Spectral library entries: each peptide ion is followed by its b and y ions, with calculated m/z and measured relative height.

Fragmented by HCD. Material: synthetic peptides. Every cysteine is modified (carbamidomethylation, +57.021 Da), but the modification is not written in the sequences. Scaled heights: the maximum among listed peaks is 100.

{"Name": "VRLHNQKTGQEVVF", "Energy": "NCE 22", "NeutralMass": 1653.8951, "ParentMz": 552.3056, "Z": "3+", "peak_mz": [166.086,265.155,374.714,438.762,506.320,581.826,646.347,695.881,745.415], "I": [44,33,1,1,3,2,14,100,58], "ann": ["y(1)","y(2)","b(6)++","b(7)++","b(4)","b(10)++","b(11)++","b(12)++","b(13)++"]}

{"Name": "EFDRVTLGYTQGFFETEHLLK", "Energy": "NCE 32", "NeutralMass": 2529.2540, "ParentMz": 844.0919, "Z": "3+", "peak_mz": [147.113,260.197,277.118,508.774,510.340,582.308,591.793,684.333,725.372,740.430,748.362,835.415,861.446,869.473,918.468,1016.541,1081.531,1163.609,1182.579,1192.582,1220.631,1310.638,1348.690,1367.659,1514.727], "I": [54,14,11,14,39,18,18,39,14,39,32,18,50,64,100,100,93,36,39,18,96,14,11,39,11], "ann": ["y(1)","y(2)","b(2)","y(8)++","y(4)","y(9)++","b(10)++","b(12)++","y(12)++","y(6)","b(6)","y(14)++","b(7)","y(7)","b(8)","y(8)","b(9)","y(9)","b(10)","b(20)++","y(10)","b(11)","y(11)","b(12)","b(13)"]}

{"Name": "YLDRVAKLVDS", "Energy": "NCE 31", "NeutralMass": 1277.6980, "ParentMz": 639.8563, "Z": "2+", "peak_mz": [106.050,221.077,277.155,320.145,423.745,433.229,444.269,480.287,529.821,548.283,561.324,587.335,647.351,718.388,846.483,959.567,1002.558,1058.636], "I": [6,40,15,14,21,7,8,99,73,13,11,72,10,56,100,50,8,17], "ann": ["y(1)","y(2)","b(2)","y(3)","b(7)++","y(4)","y(8)++","b(8)++","b(9)++","b(4)","y(5)","b(10)++","b(5)","b(6)","b(7)","b(8)","y(9)","b(9)"]}

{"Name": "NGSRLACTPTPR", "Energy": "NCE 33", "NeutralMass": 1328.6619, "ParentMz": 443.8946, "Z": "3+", "peak_mz": [172.072,175.119,208.106,235.640,272.172,286.164,300.167,366.179,373.219,415.205,470.272,528.289,536.290,571.320,579.806,599.326,608.317,731.350,759.357,802.388,860.404,915.472], "I": [3,13,1,18,22,2,1,2,12,3,100,5,4,18,13,16,39,8,8,2,2,1], "ann": ["b(2)","y(1)","b(4)++","y(4)++","y(2)","y(5)++","b(6)++","y(6)++","y(3)","b(4)","y(4)","b(5)","y(9)++","y(5)","y(10)++","b(6)","y(11)++","y(6)","b(7)","y(7)","b(8)","y(8)"]}

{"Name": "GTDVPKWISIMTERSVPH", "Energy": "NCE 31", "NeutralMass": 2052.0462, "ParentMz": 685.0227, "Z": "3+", "peak_mz": [156.077,159.076,253.130,274.103,298.169,373.172,478.735,492.761,535.277,578.793,595.331,635.335,665.347,724.374,728.374,784.399,792.422,807.919,825.421,840.948,851.435,890.482,897.483,900.969,947.996,949.496,956.462,984.515,1069.546,1097.599,1156.578,1269.662,1329.687,1455.741], "I": [56,5,100,64,3,16,7,2,3,8,7,8,5,5,18,10,8,3,20,57,15,3,5,46,3,3,20,8,7,3,16,7,2,5], "ann": ["y(1)","b(2)","y(2)","b(3)","y(5)++","b(4)","y(8)++","b(9)++","y(9)++","y(10)++","y(5)","y(11)++","b(12)++","y(6)","y(12)++","b(7)","y(13)++","b(14)++","y(7)","y(14)++","b(15)++","y(15)++","b(8)","b(16)++","y(16)++","b(17)++","y(8)","b(9)","y(9)","b(10)","y(10)","y(11)","b(12)","y(12)"]}

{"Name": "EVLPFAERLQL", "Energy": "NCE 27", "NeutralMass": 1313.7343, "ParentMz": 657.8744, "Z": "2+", "peak_mz": [132.102,229.118,260.160,342.202,487.277,529.346,543.819,658.388,729.425,876.494,973.547,1055.588,1086.631], "I": [1,43,1,11,100,3,29,8,14,10,92,2,8], "ann": ["y(1)","b(2)","y(2)","b(3)","y(8)++","y(4)","y(9)++","y(5)","y(6)","y(7)","y(8)","b(9)","y(9)"]}